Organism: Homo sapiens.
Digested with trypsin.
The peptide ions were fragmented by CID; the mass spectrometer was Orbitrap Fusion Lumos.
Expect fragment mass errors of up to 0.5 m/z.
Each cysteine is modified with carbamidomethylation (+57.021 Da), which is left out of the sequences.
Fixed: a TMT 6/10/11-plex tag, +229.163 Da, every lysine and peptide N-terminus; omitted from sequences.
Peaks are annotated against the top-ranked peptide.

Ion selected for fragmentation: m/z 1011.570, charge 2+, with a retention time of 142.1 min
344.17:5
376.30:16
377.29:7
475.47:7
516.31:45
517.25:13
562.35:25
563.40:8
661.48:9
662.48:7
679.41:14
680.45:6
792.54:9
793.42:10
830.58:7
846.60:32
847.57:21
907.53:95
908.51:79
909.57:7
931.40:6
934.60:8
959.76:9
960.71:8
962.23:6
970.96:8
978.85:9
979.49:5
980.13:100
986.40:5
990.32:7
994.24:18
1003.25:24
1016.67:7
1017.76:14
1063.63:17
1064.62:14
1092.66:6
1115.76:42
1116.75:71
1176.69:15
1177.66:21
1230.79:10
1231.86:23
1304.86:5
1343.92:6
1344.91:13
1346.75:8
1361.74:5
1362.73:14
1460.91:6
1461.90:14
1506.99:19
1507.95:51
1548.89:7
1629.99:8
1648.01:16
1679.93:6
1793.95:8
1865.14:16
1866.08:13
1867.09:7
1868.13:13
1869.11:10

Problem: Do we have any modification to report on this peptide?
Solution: No, none to report.

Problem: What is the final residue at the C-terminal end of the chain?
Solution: Lysine (K).

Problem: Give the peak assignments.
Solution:
y1	376.30
y2	475.47
y3	562.35
y4	661.48
y6	846.60
y7	959.76
y8	1016.67
y9	1115.76
y10	1230.79
y11	1343.92
y12	1506.99
b1	344.17
b3	516.31
b4	679.41
b5	792.54
b6	907.53
b8	1063.63
b9	1176.69
b11	1361.74
b12	1460.91
b14-NH3	1629.99
b3 isotope	517.25
y3 isotope	563.40
b4 isotope	680.45
y6 isotope	847.57
b8 isotope	1064.62

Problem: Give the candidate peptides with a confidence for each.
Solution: NGDYLDVGIGQVSVK, 0.99

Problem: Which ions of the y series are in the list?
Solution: y1, y2, y3, y4, y6, y7, y8, y9, y10, y11 and y12.

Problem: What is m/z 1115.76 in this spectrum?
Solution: The peak at m/z 1115.76 is assigned to y9, which represents the last 9 residues (VGIGQVSVK), charge 1+.